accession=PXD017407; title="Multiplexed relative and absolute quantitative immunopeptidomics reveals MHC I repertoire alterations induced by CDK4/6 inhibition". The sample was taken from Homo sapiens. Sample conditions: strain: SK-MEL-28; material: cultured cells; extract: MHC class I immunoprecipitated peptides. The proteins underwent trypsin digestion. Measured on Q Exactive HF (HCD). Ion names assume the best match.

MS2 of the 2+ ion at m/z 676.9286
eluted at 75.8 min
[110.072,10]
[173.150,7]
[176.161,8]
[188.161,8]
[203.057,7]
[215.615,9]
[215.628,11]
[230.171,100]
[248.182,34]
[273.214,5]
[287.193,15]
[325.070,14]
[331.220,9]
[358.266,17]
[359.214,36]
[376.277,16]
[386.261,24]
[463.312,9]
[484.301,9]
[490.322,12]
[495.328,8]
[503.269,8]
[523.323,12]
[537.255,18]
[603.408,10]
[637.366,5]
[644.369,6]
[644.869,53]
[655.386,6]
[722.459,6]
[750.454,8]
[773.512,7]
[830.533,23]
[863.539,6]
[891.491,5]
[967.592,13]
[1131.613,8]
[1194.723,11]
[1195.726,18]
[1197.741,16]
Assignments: y1 376.28 | y2 490.32 | y3 603.41 | y5 773.51 | y6 830.53 | y7 967.59 | y7^2 484.30 | b1 287.19 | b2 386.26 | b3 523.32 | b5 637.37 | b6 750.45 | b7 863.54 | a2 358.27 | a3 495.33 | a6 722.46 | imm. H 110.07 | intact tag 230.17
Proposed peptide: (+229.16)-GVHGGILNK(+229.16)
Conf.: 50%
Runners-up: (+229.16)-GVHGGLINK(+229.16) (50%)
These differ only by I and L, which have the same mass.
Neutral mass: 1351.843 Da